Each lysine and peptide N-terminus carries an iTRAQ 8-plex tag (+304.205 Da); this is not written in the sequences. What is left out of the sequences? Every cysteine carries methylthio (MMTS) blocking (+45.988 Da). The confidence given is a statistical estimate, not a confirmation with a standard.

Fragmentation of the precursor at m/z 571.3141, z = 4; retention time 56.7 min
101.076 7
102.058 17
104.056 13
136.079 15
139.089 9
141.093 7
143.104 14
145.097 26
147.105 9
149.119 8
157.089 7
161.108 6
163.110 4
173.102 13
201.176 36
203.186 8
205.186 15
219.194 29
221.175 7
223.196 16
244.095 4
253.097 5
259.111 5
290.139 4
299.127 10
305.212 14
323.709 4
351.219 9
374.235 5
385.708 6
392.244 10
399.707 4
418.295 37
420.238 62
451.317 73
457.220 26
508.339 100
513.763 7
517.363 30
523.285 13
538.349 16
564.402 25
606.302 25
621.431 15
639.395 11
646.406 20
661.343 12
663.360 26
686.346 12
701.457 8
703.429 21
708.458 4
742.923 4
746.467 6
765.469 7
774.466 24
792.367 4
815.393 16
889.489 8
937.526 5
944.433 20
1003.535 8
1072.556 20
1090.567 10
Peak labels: 451.317 y(1), 564.402 y(2), 701.457 y(3), 742.923 y(10)(2+), 420.238 b(1), 661.343 b(4), 399.707 b(5)(2+), 457.220 b(6)(2+), 513.763 b(7)(2+), 606.302 b(9)(2+), 392.244 a(1), 305.212 tag ion
Matches:
* DPSGHDINALEQHIK, very high, 99%
PTMs: only the fixed ones
Elemental formula: C85[13C]14H160N28[15N]2O31
Calculated monoisotopic mass: 2281.2276 Da
Precursor error: -0.1 ppm
Explained intensity: 27%
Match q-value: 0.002
Precursor neutral mass: 2281.227 Da
Probably mixed in: SMYEEMTSK, 3+, precursor 571.96. Ions: 523.285 b(2), 538.349 y(2), 639.395 y(3), 686.346 b(3), 815.393 b(4), 944.433 b(5)

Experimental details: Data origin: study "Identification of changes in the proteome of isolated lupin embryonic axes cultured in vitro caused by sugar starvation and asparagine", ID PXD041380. Organisms in this study: Lupinus albus and Lupinus mutabilis. The sample: material: embryonic axes; time: 96 h in vitro culture; medium: Heller medium. Digested with trypsin. Instrument = Q Exactive.